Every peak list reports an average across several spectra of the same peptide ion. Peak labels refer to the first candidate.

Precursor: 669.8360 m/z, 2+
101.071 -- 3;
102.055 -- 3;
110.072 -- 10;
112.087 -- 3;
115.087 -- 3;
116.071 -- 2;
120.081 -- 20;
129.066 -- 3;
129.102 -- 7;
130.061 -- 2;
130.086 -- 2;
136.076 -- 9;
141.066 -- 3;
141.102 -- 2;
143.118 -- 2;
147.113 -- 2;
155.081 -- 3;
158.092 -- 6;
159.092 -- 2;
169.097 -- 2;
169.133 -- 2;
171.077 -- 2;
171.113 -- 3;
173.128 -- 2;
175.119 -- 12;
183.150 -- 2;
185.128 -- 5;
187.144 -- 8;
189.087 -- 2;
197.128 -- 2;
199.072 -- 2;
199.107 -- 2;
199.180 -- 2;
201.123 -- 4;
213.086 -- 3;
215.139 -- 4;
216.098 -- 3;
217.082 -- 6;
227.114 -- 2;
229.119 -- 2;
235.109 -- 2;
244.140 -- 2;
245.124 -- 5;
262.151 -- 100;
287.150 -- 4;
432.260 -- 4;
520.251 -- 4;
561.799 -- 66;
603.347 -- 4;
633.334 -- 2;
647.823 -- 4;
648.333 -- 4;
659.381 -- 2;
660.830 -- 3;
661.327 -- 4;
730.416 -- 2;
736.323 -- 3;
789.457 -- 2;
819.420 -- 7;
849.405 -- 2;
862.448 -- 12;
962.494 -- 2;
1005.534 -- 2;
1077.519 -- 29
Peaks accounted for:
imm(E)	102.055
imm(R-NH3)	112.087
imm(F)	120.081
y1-NH3+	158.092
y1+	175.119
a2+	189.087
b2-H2O+	199.072
int LD-CO	201.123
b2+	217.082
int LD	229.119
y2-H2O+	244.140
y2-NH3+	245.124
y2+	262.151
b4+	520.251
y9++	561.799
y5+	603.347
precursor-H2O++	660.830
precursor-NH3++	661.327
b6+	736.323
y7+	819.420
b7+	849.405
b8+	962.494
b9+	1077.519
Candidate: TDFRSELLDSR
Estimated confidence: high
Modified residues: none | Calculated monoisotopic mass: 1337.6575 Da | Share of listed intensity explained: 67% | Bond coverage: 7 of 10 | From protein: Glutamate decarboxylase alpha (gadA, P69908) | Order taken from the database: T1-D2, F3-R4, S5-E6

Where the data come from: The specimen is from Escherichia coli. Fragmentation by HCD.